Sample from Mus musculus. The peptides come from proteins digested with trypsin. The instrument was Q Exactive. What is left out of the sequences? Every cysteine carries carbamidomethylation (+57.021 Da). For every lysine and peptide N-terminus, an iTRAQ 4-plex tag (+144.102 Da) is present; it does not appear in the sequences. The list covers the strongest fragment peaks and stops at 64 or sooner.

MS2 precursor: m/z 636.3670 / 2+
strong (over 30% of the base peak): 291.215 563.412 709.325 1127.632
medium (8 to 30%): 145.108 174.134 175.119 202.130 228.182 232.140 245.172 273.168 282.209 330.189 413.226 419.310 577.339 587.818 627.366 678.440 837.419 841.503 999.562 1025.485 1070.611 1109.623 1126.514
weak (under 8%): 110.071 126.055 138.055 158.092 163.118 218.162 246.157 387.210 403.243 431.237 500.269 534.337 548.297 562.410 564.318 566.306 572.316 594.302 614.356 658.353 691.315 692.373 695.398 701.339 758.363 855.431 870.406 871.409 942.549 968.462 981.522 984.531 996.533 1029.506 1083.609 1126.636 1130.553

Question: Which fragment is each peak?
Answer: 291.215 (y1), 563.412 (y2), 678.440 (y3), 841.503 (y4), 942.549 (y5), 999.562 (y6), 1070.611 (y7), 202.130 (b1), 273.168 (b2), 330.189 (b3), 431.237 (b4), 594.302 (b5), 709.325 (b6), 981.522 (b7), 413.226 (b4-18), 691.315 (b6-18), 174.134 (a1), 245.172 (a2), 403.243 (a4), 566.306 (a5), 627.366 (p-18(2+)), 145.108 (cleaved tag)

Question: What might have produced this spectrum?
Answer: GAGTYDKK
Conf.: 99%